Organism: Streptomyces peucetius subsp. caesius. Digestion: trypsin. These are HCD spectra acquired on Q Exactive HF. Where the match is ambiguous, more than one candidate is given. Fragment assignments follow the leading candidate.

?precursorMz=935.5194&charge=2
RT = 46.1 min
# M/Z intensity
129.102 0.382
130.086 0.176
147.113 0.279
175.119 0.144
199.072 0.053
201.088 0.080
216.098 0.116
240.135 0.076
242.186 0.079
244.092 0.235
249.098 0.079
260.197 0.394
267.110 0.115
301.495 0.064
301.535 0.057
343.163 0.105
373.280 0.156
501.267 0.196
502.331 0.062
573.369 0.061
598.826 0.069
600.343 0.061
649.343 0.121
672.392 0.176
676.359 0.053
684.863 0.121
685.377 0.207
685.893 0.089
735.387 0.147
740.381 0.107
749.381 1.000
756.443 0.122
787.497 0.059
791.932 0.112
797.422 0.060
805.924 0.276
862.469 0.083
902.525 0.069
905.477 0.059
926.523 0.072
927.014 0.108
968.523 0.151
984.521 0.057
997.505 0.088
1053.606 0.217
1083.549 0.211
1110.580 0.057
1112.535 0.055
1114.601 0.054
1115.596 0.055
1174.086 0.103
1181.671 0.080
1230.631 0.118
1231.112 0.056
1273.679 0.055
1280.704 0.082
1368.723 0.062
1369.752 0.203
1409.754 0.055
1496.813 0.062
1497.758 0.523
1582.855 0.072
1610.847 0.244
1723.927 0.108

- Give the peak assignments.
    147.113 y1 +K
  260.197 y2 +I
  373.280 y3 +I
  502.331 y4 +E
  573.369 y5 +A
  787.497 y7 +LT
  902.525 y8 +D
  1114.601 y10 +PD
  1369.752 y12 +VR
  685.377 y12²⁺
  501.267 b5
  600.343 b6 +V
  756.443 b7 +R
  968.523 b9 +PD
  1083.549 b10 +D
  598.826 b11²⁺ +L
  649.343 b12²⁺ +T
  1368.723 b13 +A
  684.863 b13²⁺
  1497.758 b14 +E
  749.381 b14²⁺
  1610.847 b15 +I
  805.924 b15²⁺
  1723.927 b16 +I
  862.469 b16²⁺
  129.102 y1-H2O
  130.086 y1-NH3
  242.186 y2-H2O
  240.135 b3-H2O
  676.359 b13-NH3²⁺
  740.381 b14-H2O²⁺
  797.422 b15-NH3²⁺
  1582.855 a15
  926.523 precursor-H2O²⁺
  927.014 precursor-NH3²⁺
  201.088 internal AE
  1115.596 y10 M+1

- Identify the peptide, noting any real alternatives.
    GSLKDVRPDDLTAEIIK - very high

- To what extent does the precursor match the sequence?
  The error is +1.9 ppm relative to the theoretical m/z of 935.5176.

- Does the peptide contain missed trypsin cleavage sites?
  Cleavage did not occur after K4; the total is 1.

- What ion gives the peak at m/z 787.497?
  Identity of m/z 787.497: y7 - the last 7 residues (LTAEIIK), charge 1+.

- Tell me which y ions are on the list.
  y1, y2, y3, y4, y5, y7, y8, y10 and y12.